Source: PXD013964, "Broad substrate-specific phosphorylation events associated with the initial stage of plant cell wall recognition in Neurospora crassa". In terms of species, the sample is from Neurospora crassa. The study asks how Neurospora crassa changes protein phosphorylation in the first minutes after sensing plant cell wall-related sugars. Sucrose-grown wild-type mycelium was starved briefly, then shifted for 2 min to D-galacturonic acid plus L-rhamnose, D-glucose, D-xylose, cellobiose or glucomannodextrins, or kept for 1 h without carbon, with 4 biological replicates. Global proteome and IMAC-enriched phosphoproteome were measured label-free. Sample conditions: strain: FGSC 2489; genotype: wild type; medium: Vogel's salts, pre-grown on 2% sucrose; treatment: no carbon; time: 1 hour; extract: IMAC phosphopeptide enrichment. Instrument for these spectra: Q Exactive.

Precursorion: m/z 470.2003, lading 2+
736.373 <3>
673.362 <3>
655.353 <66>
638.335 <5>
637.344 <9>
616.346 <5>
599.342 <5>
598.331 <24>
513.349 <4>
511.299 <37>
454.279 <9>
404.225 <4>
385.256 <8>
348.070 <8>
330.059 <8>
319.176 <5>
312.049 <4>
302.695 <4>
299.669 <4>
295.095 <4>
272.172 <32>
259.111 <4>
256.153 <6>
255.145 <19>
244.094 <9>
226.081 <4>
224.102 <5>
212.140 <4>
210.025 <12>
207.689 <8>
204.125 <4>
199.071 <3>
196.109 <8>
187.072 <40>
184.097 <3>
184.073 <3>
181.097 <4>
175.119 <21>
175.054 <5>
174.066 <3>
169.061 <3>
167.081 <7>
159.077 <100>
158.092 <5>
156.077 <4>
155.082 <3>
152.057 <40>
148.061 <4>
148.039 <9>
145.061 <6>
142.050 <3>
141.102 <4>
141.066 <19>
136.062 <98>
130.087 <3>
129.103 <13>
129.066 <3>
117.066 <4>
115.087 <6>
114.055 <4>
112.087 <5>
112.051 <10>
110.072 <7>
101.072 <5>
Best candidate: DAGSGS[Phospho]LPR
Posterior probability: 98%
Monoisotopic mass: 938.3859 Da
Mass error: +0.2 ppm
Share of listed intensity explained: 53%
Precursor neutral mass: 938.386 Da
Residues the ladder does not order: D1-A2, S4-S6
Fragment assignments:
ion	m/z
a2	159.077
y7-H3PO4	655.353
b2	187.072
y5-H3PO4	511.299
y2	272.172
y6-H3PO4	598.331
y1	175.119
y2-NH3	255.145
y4-H3PO4	454.279
b3	244.094
y3	385.256
y5-H3PO4(2+)	256.153
internal-GS	145.061
y6-H3PO4+i	599.342
internal-AG-CO	101.072
imm R-NH3	112.087
y1-NH3	158.092
b3-H2O	226.081
internal-GS-CO	117.066
y6-H3PO4(2+)	299.669
internal-AG	129.066
b2-H2O	169.061